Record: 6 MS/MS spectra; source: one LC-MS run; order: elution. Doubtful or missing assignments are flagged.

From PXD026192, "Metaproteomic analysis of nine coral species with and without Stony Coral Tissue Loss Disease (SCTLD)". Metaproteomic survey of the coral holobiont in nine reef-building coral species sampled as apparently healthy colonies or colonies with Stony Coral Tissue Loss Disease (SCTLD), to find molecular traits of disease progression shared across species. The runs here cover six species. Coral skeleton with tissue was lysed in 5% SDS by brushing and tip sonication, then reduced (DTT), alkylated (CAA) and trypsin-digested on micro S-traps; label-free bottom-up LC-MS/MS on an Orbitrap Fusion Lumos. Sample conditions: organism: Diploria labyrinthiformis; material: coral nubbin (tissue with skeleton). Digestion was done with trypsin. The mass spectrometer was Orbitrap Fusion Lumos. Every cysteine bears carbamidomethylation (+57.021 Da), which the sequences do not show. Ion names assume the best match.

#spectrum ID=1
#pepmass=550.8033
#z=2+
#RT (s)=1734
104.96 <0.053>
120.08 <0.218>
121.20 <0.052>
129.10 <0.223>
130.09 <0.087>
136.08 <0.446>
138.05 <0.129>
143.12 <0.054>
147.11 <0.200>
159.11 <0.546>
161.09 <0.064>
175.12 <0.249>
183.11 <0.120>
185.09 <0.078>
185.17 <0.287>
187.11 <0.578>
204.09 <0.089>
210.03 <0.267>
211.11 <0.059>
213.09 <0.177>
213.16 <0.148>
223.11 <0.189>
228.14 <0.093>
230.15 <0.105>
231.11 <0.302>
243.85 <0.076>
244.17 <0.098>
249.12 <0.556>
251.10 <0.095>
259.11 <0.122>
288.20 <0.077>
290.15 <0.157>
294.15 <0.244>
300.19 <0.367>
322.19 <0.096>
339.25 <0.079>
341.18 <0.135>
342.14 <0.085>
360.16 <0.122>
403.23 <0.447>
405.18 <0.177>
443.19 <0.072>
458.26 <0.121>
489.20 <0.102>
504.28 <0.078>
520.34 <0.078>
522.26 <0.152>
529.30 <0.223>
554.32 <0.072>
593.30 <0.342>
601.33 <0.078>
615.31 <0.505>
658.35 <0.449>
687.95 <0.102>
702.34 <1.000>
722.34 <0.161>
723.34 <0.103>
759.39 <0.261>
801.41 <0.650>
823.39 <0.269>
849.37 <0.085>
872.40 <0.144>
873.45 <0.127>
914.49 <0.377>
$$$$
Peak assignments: 702.34 is y8; 801.41 is y9; 187.11 is b2; 159.11 is a2; 615.31 is y7; 403.23 is y5; 914.49 is y10; 300.19 is b3; 129.10 is y1-H2O; 147.11 is y1; 130.09 is y1-NH3
Ranking: {"SVIVSPDAGGAK": "99%"}
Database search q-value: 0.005 | Residues the ladder does not order: S1-V2, P6-D7, A8-A11

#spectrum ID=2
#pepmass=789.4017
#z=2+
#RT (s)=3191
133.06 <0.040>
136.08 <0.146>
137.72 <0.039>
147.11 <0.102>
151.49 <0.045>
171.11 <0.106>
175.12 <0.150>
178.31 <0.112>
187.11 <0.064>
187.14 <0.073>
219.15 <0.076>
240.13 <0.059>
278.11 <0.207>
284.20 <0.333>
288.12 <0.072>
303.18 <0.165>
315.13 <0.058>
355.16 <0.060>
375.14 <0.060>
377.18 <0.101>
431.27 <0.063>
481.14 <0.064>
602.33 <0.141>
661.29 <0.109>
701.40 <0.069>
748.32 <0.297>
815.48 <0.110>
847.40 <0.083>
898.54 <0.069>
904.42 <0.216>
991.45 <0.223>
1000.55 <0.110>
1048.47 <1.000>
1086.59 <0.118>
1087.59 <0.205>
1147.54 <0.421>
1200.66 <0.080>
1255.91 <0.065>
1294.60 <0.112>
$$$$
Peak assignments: 1048.47 is y12; 1147.54 is y13; 284.20 is b3; 748.32 is y8; 991.45 is y11; 904.42 is y10; 303.18 is y3; 175.12 is y1; 1294.60 is y14; 661.29 is y7; 171.11 is b2; 847.40 is y9; 187.11 is int. VS; 431.27 is b4
Ranking: {"GLLFVGSGVSGGEDGAR": "99%"}
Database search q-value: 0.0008 | Residues the ladder does not order: G1-L2, G11-D14, G15-A16

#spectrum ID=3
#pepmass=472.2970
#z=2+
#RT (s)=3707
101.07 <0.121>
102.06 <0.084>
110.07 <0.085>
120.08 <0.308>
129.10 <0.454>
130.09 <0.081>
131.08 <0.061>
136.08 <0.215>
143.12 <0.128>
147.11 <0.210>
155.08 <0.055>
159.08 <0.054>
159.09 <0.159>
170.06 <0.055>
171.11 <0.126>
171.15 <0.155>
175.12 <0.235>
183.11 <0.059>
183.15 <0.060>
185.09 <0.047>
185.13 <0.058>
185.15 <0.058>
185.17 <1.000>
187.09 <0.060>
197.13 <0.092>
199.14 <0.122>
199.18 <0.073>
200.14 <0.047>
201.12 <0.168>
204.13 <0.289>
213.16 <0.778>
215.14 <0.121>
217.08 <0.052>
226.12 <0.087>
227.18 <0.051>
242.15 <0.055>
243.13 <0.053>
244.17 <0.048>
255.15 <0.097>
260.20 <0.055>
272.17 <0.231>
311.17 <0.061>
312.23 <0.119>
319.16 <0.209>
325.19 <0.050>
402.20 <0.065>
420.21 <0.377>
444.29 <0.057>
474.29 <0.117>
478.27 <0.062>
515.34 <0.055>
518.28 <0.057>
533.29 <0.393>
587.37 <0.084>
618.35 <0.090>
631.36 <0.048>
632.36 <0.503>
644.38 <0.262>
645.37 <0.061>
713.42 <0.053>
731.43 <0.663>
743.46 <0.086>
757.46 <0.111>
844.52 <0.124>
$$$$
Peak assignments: 185.17 is a2; 213.16 is b2; 731.43 is y7; 632.36 is y6; 129.10 is y1-H2O; 533.29 is y5; 420.21 is y4; 204.13 is y2; 147.11 is y1; 319.16 is y3; 171.15 is int. VV-CO; 844.52 is y8; 199.14 is int. VV; 215.14 is int. IT; 312.23 is b3; 197.13 is int. IT-H2O; 130.09 is y1-NH3; 402.20 is y4-H2O; 713.42 is y7-H2O; 217.08 is int. TD
Ranking: {"VLVVITDGK": "50%", "VLVVLTDGK": "50%"}

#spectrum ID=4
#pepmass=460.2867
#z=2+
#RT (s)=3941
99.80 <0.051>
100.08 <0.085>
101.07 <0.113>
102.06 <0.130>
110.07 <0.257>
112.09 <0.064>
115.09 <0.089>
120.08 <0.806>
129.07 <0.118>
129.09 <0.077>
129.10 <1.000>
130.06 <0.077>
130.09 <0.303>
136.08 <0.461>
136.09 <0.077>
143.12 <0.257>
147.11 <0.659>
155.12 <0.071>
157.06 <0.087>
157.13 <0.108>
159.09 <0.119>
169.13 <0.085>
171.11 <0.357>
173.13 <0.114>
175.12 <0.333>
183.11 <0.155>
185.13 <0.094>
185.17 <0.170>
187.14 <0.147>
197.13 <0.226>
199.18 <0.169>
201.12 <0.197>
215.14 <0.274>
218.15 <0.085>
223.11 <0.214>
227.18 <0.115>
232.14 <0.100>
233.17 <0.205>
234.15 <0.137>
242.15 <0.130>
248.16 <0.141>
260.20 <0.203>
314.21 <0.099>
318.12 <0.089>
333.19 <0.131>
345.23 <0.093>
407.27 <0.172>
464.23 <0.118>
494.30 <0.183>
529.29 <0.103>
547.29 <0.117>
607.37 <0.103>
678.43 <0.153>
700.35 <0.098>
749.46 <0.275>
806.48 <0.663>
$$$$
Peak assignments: 129.10 is y1-H2O; 120.08 is imm. F; 806.48 is y8; 147.11 is y1; 171.11 is b2; 130.09 is y1-NH3; 749.46 is y7; 143.12 is a2; 260.20 is y2; 494.30 is y4; 407.27 is y3; 242.15 is b3
Ranking: {"LGAALSFLK": "99%"}
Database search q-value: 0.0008 | Residues the ladder does not order: A4-L5

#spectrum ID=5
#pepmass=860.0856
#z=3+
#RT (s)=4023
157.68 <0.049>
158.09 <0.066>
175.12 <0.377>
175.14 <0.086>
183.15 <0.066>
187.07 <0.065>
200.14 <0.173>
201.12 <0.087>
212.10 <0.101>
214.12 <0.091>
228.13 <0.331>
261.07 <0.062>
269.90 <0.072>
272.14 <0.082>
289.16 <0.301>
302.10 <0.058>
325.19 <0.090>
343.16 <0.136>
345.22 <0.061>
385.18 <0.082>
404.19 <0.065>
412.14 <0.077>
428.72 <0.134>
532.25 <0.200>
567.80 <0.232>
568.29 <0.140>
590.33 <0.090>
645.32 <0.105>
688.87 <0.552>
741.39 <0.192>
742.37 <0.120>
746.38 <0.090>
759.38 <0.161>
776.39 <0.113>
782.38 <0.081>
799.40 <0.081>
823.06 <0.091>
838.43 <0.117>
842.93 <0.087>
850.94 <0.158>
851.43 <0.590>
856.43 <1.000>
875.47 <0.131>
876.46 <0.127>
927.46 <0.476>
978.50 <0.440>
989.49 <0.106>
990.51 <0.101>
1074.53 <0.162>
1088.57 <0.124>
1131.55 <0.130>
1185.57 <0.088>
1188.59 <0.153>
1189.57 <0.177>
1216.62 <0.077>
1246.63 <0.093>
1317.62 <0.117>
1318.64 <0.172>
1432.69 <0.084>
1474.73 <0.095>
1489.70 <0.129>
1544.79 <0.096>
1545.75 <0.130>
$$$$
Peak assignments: 856.43 is y7; 927.46 is y8; 175.12 is y1; 289.16 is y2; 532.25 is y4; 1074.53 is y9; 759.38 is y6; 1188.59 is y11; 428.72 is y7²⁺; 1131.55 is y10; 1317.62 is y12; 325.19 is int. PNI; 272.14 is y2-NH3; 158.09 is y1-NH3; 404.19 is y3
Ranking: {"EKYGIDAVNVGDEGGFAPNIQDNR": "90%"}
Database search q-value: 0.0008 | Residues the ladder does not order: E1-D12, N19-I20

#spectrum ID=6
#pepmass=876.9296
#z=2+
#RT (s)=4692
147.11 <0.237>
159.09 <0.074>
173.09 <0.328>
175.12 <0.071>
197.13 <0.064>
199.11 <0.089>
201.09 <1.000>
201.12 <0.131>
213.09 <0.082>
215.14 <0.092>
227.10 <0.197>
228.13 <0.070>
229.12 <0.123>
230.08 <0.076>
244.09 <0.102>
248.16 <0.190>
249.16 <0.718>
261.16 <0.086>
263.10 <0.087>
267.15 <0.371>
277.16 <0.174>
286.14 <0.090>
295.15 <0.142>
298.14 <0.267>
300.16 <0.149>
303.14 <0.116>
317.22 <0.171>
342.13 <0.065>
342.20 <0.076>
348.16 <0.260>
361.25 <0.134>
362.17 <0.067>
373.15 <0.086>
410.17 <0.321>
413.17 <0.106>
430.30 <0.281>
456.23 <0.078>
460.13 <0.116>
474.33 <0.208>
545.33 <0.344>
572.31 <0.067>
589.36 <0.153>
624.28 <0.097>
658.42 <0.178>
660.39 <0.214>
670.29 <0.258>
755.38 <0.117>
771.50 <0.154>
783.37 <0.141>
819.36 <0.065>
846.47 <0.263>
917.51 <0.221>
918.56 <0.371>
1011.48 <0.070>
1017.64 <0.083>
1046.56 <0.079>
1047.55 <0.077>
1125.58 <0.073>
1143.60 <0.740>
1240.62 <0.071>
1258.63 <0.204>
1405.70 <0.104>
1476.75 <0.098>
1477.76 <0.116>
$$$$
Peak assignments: 201.09 is b2; 1143.60 is y10; 267.15 is int. FF-CO; 173.09 is a2; 410.17 is int. FFD; 298.14 is int. PEA; 846.47 is y7; 348.16 is b3; 670.29 is int. PEAWAD; 147.11 is y1; 917.51 is y8; 660.39 is y6; 474.33 is y4; 1258.63 is y11; 227.10 is int. PE; 248.16 is y2; 589.36 is y5; 300.16 is int. ADL; 295.15 is int. FF; 361.25 is y3; 201.12 is int. DL-CO; 229.12 is int. DL; 413.17 is int. DPEA; 1405.70 is y12; 215.14 is int. LT; 199.11 is int. PE-CO; 263.10 is int. FD; 373.15 is int. WAD; 213.09 is int. DP; 1046.56 is y9; 342.20 is int. DLL; 159.09 is imm. W; 1240.62 is y11-H2O; 572.31 is y10²⁺; 342.13 is int. DPE; 197.13 is int. LT-H2O
Ranking: {"AEFFDPEAWADLLTK": "99%"}
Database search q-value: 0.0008 | Residues the ladder does not order: A1-E2